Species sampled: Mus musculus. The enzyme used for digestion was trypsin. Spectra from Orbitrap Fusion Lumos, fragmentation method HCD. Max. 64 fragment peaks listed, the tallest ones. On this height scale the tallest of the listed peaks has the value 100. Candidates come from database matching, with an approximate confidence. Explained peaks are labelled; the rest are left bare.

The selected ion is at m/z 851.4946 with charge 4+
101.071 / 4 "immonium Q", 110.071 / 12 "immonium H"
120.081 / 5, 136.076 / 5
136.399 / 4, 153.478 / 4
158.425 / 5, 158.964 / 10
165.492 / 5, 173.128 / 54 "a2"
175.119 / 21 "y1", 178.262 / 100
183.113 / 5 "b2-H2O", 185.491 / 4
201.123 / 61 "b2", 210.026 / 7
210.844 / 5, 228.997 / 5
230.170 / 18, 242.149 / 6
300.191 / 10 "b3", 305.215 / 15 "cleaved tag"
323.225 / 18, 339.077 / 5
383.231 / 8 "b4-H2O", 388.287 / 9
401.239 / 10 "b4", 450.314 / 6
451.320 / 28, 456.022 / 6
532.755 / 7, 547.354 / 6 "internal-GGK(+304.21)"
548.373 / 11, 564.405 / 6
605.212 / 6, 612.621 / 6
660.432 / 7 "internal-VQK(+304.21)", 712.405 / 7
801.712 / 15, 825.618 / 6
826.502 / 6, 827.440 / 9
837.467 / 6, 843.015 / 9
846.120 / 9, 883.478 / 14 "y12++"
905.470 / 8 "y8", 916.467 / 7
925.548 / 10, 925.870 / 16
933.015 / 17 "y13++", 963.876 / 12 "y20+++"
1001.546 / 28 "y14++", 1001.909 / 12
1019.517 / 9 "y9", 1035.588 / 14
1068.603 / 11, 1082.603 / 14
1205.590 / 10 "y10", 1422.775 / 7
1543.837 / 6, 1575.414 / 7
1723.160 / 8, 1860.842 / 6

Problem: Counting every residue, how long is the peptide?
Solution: A total of 25 residues.

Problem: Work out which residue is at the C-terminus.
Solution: Arginine, written R.

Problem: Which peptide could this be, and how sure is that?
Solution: SLVTLDGGK(+304.21)LIHVQK(+304.21)WNGQETTLTR
Estimated confidence: 0.99
Not ruled out: none

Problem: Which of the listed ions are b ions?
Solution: b2, b3 and b4.

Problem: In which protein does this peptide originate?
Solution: Fatty acid-binding protein, heart (Fabp3, P11404), residues 83 to 107.

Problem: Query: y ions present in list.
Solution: y1, y8, y9, y10, y12, y13, y14 and y20.